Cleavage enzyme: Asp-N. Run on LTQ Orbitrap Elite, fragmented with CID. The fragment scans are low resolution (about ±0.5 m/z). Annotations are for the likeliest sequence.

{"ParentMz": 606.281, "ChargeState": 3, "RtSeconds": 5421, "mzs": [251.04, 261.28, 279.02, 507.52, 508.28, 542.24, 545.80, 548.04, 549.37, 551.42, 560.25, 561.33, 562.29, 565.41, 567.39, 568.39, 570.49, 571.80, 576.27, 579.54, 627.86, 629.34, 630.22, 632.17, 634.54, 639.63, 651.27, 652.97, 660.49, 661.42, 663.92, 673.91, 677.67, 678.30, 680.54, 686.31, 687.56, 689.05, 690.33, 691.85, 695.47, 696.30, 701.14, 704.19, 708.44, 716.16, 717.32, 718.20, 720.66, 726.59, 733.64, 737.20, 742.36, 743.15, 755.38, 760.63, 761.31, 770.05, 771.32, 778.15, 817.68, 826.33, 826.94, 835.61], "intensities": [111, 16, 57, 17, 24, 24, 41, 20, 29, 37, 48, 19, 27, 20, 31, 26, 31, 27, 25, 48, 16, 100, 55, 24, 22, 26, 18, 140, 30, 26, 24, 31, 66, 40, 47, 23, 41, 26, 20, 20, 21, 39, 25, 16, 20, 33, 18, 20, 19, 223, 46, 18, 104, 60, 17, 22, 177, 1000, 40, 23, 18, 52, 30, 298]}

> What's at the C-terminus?
E, glutamate.

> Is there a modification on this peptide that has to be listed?
The answer is no.

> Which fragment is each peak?
a2 at 251.04 | b2 at 279.02 | y4 at 560.25 | y4 isotope at 561.33 | b10(2+) at 629.34 | y10(2+) at 652.97 | y5 at 716.16 | y5 isotope at 717.32 | y11(2+) at 726.59 | b12(2+) at 742.36 | y12-NH3(2+) or y12-H2O(2+) at 761.31 | y12(2+) at 770.05 | b13(2+) at 835.61

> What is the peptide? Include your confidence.
DYSFFREGVRPEWE (confidence 99%)